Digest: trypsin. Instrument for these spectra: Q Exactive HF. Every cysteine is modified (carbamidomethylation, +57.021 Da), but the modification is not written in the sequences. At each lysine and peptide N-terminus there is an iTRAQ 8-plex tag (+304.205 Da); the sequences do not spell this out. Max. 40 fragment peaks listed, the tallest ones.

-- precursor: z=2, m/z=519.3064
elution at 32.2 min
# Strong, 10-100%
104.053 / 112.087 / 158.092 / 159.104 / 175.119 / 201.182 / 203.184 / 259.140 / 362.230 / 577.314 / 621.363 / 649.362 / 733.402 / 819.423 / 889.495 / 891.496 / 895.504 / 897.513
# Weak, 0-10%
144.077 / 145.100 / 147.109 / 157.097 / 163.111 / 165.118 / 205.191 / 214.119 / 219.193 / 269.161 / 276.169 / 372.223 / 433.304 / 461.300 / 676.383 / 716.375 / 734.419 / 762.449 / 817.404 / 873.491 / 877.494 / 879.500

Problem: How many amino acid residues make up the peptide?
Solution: The peptide has 7 residues.

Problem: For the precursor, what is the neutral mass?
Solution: 1036.598 Da, calculated as (m/z − 1.00728) × 2.

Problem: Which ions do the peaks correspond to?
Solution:
175.119,y1 +R
276.169,y2 +T
577.314,y5 +GML
676.383,y6 +V
362.230,b1 +G
461.300,b2 +V
649.362,b4 +GM
762.449,b5 +L
158.092,y1-NH3
259.140,y2-NH3
372.223,y3-NH3
433.304,a2
104.053,Imm-M
112.087,Imm-R-NH3

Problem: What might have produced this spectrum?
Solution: GVGMLTR
Certainty: 95%

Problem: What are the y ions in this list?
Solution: y1, y2, y5 and y6.

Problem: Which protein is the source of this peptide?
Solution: Nck-associated protein 1 (NCKAP1, A0A452E1J8), residues 24 to 30 (shared; other genes: 2).